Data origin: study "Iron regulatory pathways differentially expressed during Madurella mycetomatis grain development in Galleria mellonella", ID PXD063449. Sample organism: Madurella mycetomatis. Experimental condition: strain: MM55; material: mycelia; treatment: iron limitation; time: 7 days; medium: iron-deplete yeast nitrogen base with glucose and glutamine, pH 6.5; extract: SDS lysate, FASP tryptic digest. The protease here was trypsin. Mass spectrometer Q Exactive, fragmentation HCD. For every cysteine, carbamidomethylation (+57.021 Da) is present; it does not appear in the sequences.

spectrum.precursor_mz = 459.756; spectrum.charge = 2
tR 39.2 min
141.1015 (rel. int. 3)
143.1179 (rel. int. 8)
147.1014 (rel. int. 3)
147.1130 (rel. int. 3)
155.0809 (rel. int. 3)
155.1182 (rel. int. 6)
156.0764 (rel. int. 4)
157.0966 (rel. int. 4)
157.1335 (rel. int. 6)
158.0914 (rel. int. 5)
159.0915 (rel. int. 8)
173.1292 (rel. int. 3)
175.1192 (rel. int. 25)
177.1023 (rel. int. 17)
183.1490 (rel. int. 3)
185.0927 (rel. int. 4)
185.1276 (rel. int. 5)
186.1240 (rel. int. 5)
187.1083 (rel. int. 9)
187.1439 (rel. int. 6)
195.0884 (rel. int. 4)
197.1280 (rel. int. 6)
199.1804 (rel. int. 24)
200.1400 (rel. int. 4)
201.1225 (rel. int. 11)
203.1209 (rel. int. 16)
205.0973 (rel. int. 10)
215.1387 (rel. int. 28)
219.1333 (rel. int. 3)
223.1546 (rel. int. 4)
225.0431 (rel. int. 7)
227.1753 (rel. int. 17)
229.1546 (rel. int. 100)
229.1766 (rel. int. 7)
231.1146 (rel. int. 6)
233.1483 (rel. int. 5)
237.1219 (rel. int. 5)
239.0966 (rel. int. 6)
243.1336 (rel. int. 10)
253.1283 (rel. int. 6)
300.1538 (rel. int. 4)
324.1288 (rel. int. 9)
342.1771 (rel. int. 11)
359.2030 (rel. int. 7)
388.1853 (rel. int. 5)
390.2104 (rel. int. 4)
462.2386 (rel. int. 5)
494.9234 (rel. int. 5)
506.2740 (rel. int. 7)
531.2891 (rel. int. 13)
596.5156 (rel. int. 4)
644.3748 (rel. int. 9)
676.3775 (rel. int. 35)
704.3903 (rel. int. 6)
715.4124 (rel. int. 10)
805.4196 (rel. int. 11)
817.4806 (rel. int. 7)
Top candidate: IEGLFPSR
Posterior probability: 0.99
Modified residues: none | Molecular formula: C42H67N11O12 | Explained intensity: 26% | Cleavages seen: 6 of 7 | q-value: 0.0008 | Source protein: MAP kinase kinase kinase (MMYC01_206116, A0A175W088) | Order not fixed by the main ion series: P6-S7
Fragment annotation: 175.12 = y1 | 359.20 = y3 | 506.27 = y4 | 676.38 = y6 | 805.42 = y7 | 243.13 = b2 | 300.15 = b3 | 158.09 = y1-NH3 | 342.18 = y3-NH3 | 215.14 = a2